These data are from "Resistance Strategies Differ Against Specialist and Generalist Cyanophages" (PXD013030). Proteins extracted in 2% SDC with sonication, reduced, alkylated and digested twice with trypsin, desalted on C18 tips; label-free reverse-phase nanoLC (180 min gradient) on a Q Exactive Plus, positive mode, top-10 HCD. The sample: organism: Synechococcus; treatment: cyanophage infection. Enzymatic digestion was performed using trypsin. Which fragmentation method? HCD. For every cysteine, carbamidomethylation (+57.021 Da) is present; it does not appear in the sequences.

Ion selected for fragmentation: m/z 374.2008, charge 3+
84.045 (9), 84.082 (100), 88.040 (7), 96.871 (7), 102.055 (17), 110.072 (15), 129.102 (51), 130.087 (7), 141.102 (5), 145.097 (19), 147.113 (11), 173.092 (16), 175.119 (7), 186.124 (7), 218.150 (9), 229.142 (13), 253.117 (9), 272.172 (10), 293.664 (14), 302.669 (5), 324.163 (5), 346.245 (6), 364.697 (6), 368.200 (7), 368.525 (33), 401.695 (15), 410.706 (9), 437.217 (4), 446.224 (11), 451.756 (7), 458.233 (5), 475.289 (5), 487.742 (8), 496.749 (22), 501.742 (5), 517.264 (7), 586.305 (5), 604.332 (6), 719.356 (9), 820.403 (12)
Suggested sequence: KTATDEEKAK - 0.99
Formula: C46H81N13O19; Calculated mass: 1119.5772 Da; Explained intensity: 79%; Bond coverage: 9 of 9; Order taken from the database: none
Peak assignments: 147.113 -> y1 +K | 218.150 -> y2 +A | 346.245 -> y3 +K | 475.289 -> y4 +E | 604.332 -> y5 +E | 302.669 -> y5 2+ | 719.356 -> y6 +D | 820.403 -> y7 +T | 410.706 -> y7 2+ | 446.224 -> y8 2+ +A | 496.749 -> y9 2+ +T | 517.264 -> b5 | 487.742 -> b9 2+ | 129.102 -> y1-H2O | 130.087 -> y1-NH3 | 229.142 -> y4-H2O 2+ | 293.664 -> y5-H2O 2+ | 437.217 -> y8-H2O 2+ | 368.200 -> parent-H2O 3+ | 368.525 -> parent-NH3 3+ | 145.097 -> int(TA-CO) | 173.092 -> int(TA) | 84.045 -> imm E-H2O | 84.082 -> imm K-NH3 | 88.040 -> imm D | 102.055 -> imm E